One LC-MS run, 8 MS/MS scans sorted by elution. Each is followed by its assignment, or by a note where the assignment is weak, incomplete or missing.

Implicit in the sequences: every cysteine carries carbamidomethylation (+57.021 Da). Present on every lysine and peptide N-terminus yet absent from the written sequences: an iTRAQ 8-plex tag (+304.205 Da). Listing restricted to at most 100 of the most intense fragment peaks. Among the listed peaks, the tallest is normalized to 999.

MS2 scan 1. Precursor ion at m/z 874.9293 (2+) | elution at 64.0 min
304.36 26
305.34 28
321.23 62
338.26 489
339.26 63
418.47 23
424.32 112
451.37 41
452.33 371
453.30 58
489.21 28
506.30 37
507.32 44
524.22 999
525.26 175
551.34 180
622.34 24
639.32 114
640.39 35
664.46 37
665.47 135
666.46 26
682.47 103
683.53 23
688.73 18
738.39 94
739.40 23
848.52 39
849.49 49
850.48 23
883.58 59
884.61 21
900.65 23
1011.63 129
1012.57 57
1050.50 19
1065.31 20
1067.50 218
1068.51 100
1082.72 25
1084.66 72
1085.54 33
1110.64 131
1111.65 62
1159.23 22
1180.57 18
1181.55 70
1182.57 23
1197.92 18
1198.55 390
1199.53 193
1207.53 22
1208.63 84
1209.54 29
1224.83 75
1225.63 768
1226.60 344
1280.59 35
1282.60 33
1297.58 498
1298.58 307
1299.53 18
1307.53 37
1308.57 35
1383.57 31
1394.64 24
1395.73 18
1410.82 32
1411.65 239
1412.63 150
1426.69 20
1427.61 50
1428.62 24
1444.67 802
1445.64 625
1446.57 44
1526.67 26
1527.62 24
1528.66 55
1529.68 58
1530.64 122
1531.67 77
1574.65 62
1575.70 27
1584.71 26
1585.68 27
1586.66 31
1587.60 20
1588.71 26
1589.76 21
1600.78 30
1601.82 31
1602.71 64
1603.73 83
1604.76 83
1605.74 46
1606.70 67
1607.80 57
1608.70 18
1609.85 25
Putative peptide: FVNW(+31.99)QVDGEYR, probable
Assignments:
ion	m/z
y(2)-NH3	321.23
y(2)	338.26
a(1)	424.32
b(1)	452.33
b(1) iso1	453.30
y(4)-H2O	506.30
y(4)-NH3	507.32
y(4)	524.22
y(4) iso1	525.26
b(2)	551.34
y(5)-NH3	622.34
y(5)	639.32
y(5) iso1	640.39
b(3)	665.47
b(3) iso1	666.46
y(6)	738.39
y(6) iso1	739.40
y(7)-H2O	848.52
y(7)-NH3	849.49
y(7)-NH3 iso1	850.48
b(4)	883.58
b(4) iso1	884.61
b(5)	1011.63
b(5) iso1	1012.57
y(8)-NH3	1067.50
y(8)-NH3 iso1	1068.51
y(8)	1084.66
y(8) iso1	1085.54
b(6)	1110.64
b(6) iso1	1111.65
y(9)-H2O	1180.57
y(9)-NH3	1181.55
y(9)-NH3 iso1	1182.57
y(9)	1198.55
y(9) iso1	1199.53
b(7)-NH3	1208.63
b(7)-NH3 iso1	1209.54
b(7)	1225.63
b(7) iso1	1226.60
y(10)-NH3	1280.59
b(8)	1282.60
y(10)	1297.58
y(10) iso1	1298.58
b(9)-NH3	1394.64
b(9)-NH3 iso1	1395.73
b(9)	1411.65
b(9) iso1	1412.63
b(10)	1574.65
b(10) iso1	1575.70

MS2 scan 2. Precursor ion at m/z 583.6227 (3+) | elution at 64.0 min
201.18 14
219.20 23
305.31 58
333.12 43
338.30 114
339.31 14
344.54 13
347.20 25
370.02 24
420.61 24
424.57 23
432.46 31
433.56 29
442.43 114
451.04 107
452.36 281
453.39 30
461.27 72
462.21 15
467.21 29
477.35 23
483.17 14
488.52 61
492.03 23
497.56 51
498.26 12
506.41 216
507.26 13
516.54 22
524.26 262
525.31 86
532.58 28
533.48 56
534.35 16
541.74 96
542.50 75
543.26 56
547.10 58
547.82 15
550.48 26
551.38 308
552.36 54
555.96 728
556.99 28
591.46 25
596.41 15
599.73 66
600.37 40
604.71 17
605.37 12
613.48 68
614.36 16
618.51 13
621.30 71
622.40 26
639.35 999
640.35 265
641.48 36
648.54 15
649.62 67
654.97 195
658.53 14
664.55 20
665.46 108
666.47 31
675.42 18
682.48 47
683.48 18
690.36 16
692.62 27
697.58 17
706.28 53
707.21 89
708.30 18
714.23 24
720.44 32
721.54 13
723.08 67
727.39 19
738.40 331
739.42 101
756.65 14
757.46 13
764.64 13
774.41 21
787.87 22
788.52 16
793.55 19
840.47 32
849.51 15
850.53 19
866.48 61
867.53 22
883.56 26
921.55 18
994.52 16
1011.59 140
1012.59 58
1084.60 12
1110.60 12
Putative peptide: FVNW(+31.99)QVDGEYR, probable
Assignments:
ion	m/z
y(2)	338.30
b(4)²⁺	442.43
b(1)	452.36
b(1) iso1	453.39
y(3)	467.21
b(5)²⁺	506.41
y(4)	524.26
y(4) iso1	525.31
b(2)-H2O	533.48
b(2)-H2O iso1	534.35
b(2)	551.38
b(2) iso1	552.36
b(6)²⁺	555.96
y(9)²⁺	599.73
b(7)²⁺	613.48
y(5)-H2O	621.30
y(5)-H2O iso1	622.40
y(5)	639.35
y(5) iso1	640.35
b(3)	665.46
b(3) iso1	666.47
y(6)-H2O	720.44
y(6)-H2O iso1	721.54
y(6)	738.40
y(6) iso1	739.42
b(4)	883.56
b(5)	1011.59
b(5) iso1	1012.59

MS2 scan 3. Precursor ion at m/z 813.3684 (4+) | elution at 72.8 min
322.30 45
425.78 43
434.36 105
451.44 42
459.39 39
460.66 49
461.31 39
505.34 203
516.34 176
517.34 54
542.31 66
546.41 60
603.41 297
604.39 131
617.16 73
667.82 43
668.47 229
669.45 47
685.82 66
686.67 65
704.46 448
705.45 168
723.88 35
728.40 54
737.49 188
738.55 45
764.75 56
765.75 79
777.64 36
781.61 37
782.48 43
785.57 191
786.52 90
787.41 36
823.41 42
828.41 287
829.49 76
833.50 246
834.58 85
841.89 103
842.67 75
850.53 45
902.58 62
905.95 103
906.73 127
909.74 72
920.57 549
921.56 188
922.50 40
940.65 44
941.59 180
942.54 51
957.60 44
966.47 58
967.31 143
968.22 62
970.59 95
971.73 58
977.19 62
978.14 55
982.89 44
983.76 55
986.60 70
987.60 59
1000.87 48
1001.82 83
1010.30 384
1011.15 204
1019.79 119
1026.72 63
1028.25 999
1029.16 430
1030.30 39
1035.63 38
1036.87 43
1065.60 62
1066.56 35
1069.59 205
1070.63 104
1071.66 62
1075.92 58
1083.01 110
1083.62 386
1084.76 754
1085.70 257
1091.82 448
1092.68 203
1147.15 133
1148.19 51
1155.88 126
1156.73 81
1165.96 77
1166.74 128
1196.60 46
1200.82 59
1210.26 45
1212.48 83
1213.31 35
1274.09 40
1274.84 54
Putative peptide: EAYCLQYSNNLQEDIYSETSGHFR, carrying a sodium ion in place of a proton (+21.982 Da) at an undetermined site, probable
Assignments:
ion	m/z
y(2)	322.30
b(1)	434.36
y(3)	459.39
b(2)	505.34
y(4)	516.34
y(4) iso1	517.34
y(5)	603.41
y(5) iso1	604.39
b(3)	668.47
b(3) iso1	669.45
y(6)	704.46
y(6) iso1	705.45
b(4)	828.41
b(4) iso1	829.49
y(7)	833.50
y(7) iso1	834.58
y(8)	920.57
y(8) iso1	921.56
b(5)	941.59
b(5) iso1	942.54
b(13)²⁺	970.59
y(17)²⁺	1010.30
b(14)²⁺	1028.25
y(9)-H2O	1065.60
b(6)	1069.59
b(6) iso1	1070.63
y(9)	1083.62
b(15)²⁺	1084.76
y(18)²⁺	1091.82
y(19)²⁺	1155.88
y(10)	1196.60
y(20)²⁺	1212.48

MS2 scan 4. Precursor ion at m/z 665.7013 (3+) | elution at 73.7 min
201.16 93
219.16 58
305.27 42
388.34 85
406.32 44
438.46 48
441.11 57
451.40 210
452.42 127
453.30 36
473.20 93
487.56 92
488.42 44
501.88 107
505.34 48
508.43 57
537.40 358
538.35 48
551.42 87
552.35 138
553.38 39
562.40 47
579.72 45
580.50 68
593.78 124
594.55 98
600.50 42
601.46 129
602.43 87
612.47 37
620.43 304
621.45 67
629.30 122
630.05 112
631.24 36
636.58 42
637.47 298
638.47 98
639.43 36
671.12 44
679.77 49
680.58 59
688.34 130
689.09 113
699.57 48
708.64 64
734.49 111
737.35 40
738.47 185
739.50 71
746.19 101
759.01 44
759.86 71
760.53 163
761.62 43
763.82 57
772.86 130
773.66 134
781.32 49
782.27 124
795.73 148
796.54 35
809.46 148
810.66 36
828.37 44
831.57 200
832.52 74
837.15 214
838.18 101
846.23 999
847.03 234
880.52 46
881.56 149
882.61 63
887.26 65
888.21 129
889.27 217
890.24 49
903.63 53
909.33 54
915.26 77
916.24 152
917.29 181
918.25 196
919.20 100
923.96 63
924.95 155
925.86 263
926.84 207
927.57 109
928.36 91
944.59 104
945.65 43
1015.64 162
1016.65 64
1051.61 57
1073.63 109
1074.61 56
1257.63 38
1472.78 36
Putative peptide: no reliable match

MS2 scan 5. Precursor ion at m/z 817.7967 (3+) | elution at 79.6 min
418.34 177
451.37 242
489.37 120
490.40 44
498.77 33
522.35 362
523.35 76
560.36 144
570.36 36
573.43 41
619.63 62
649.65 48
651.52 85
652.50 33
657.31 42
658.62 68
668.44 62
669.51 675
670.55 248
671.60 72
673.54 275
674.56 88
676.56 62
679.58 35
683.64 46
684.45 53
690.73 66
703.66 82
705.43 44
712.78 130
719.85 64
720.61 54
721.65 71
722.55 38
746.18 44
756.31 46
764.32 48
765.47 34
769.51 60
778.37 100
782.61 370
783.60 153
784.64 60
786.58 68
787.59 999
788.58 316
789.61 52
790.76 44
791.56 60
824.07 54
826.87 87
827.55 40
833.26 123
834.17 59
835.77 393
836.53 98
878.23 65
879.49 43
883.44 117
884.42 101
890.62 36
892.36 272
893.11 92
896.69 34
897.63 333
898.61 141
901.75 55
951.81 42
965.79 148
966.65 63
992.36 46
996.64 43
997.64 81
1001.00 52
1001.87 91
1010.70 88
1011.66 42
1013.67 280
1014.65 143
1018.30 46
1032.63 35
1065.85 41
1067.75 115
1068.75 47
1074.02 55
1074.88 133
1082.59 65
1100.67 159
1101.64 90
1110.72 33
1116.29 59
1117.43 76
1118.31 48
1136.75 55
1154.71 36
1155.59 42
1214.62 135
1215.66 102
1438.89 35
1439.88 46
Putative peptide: LAALNPESNT(-18.01)SGLDIFAK, uncertain; or LAALNPESNTS(-18.01)GLDIFAK, outside chance
The peaks do not settle the modification site.
Assignments for the first candidate:
ion	m/z
b(1)	418.34
y(1)	451.37
b(2)	489.37
b(2) iso1	490.40
y(2)	522.35
y(2) iso1	523.35
b(3)	560.36
y(3)-H2O	651.52
y(3)	669.51
y(3) iso1	670.55
b(4)	673.54
b(4) iso1	674.56
y(10)²⁺	676.56
b(13)²⁺	778.37
y(4)	782.61
y(4) iso1	783.60
b(5)	787.59
b(5) iso1	788.58
y(13)²⁺	833.26
b(14)²⁺	835.77
b(15)²⁺	892.36
y(5)	897.63
y(5) iso1	898.61
b(16)²⁺	965.79
b(7)-NH3	996.64
y(6)	1010.70
y(6) iso1	1011.66
b(7)	1013.67
b(7) iso1	1014.65
y(7)	1067.75
y(7) iso1	1068.75
b(8)	1100.67
b(8) iso1	1101.64
y(8)-H2O	1136.75
y(8)	1154.71
b(9)	1214.62
b(9) iso1	1215.66
y(11)	1438.89

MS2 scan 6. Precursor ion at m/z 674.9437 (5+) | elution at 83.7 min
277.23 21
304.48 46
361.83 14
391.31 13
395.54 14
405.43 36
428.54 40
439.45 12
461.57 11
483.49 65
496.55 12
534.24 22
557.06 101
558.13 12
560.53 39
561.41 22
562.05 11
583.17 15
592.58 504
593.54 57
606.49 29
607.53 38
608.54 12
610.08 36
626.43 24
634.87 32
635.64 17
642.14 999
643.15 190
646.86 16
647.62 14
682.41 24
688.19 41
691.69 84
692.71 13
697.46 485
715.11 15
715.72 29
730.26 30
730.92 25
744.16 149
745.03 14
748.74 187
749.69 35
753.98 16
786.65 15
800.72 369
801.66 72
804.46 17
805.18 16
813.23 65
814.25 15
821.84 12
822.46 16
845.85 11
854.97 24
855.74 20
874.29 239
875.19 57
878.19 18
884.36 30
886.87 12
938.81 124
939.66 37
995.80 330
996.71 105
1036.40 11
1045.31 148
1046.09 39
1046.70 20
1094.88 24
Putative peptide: EGDDRPFFW(+31.99)LFENVVAM(+15.99)GVSDKR, probable
Assignments:
ion	m/z
y(4)²⁺	405.43
y(6)²⁺	483.49
y(7)²⁺	557.06
y(8)²⁺	592.58
b(3)	606.49
y(2)	607.53
y(2) iso1	608.54
b(8)²⁺	634.87
y(9)²⁺	642.14
y(10)²⁺	691.69
b(9)²⁺	744.16
y(11)²⁺	748.74
b(10)²⁺	800.72
y(12)²⁺	813.23
b(11)²⁺	874.29
b(12)²⁺	938.81
b(13)²⁺	995.80
b(14)²⁺	1045.31

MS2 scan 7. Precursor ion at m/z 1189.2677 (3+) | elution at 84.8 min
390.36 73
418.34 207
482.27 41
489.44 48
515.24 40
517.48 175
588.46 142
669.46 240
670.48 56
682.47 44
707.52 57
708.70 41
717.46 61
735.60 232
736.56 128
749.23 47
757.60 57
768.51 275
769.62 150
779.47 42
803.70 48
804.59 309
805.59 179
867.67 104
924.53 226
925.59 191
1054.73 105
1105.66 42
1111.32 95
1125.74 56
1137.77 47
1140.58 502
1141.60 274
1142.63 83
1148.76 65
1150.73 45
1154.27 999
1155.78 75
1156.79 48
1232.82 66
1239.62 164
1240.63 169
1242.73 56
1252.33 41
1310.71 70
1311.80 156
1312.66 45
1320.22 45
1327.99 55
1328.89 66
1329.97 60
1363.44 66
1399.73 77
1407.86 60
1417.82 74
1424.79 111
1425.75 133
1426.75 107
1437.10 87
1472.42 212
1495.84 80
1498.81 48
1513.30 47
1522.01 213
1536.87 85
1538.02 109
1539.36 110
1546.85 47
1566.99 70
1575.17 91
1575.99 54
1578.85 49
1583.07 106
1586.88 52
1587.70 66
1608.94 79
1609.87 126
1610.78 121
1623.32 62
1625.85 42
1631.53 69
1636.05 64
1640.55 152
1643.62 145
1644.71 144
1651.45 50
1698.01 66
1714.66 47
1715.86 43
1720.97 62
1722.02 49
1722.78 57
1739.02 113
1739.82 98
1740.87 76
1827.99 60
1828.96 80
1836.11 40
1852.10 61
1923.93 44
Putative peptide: LVAFCP(+15.99)FSSSQVALENANAVSEGVVHEDLR, favoured
Assignments:
ion	m/z
a(1)	390.36
b(1)	418.34
a(2)	489.44
b(2)	517.48
b(3)	588.46
y(5)	669.46
y(5) iso1	670.48
b(4)	735.60
b(4) iso1	736.56
y(6)	768.51
y(6) iso1	769.62
y(23)³⁺	804.59
y(7)	867.67
y(8)	924.53
y(10)	1140.58
y(10) iso1	1141.60
y(11)	1239.62
b(8)	1242.73
y(12)	1310.71
b(9)-H2O	1311.80
b(9)-H2O iso1	1312.66
y(13)	1424.79
y(14)	1495.84
y(29)²⁺	1575.17
y(15)	1609.87
y(15) iso1	1610.78
b(12)-H2O	1625.85
y(16)	1739.02
y(16) iso1	1739.82
b(14)	1827.99
b(14) iso1	1828.96
y(17)	1852.10

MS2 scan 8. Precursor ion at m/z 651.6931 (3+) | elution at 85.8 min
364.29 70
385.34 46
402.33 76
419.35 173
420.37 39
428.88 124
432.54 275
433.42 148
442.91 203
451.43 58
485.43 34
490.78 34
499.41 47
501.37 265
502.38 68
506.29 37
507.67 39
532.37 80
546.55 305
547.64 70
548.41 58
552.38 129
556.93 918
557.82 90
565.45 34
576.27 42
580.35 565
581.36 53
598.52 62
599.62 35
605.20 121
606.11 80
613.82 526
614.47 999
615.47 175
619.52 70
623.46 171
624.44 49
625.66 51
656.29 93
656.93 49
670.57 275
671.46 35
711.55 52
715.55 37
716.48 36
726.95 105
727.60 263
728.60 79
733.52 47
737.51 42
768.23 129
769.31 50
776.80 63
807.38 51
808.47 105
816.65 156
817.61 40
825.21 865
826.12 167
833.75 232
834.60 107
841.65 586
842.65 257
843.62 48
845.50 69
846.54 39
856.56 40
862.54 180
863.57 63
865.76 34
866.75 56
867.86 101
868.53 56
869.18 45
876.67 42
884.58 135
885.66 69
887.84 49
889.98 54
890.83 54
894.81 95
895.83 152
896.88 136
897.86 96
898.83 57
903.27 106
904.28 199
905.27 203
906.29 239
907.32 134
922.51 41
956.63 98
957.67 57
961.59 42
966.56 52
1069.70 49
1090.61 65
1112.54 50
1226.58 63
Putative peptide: NLNSEIDNILVNLR with a sodium ion in place of a proton (+21.982 Da) (unlocalised), probable
Assignments:
ion	m/z
y(3)-NH3	385.34
y(3)	402.33
b(1)	419.35
b(1) iso1	420.37
y(4)	501.37
y(4) iso1	502.38
b(2)	532.37
b(7)²⁺	556.93
b(8)²⁺	613.82
y(5)	614.47
y(5) iso1	615.47
b(9)²⁺	670.57
y(12)²⁺	711.55
b(10)²⁺	726.95
y(6)	727.60
y(6) iso1	728.60
b(4)	733.52
y(13)²⁺	768.23
b(12)²⁺	833.75
y(7)	841.65
y(7) iso1	842.65
b(5)	884.58
b(5) iso1	885.66
y(8)	956.63
y(8) iso1	957.67
y(9)	1069.70
b(7)	1112.54
b(8)	1226.58

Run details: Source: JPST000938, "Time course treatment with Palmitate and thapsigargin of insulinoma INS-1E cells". The origin of the sample is Rattus rattus. Experimental condition: material: INS-1E insulinoma cells; strain: INS-1E. The protease used was trypsin. Mass spectrometer: LTQ Orbitrap Velos. Fragmentation method: CID. Fragment tolerance: 0.5 m/z.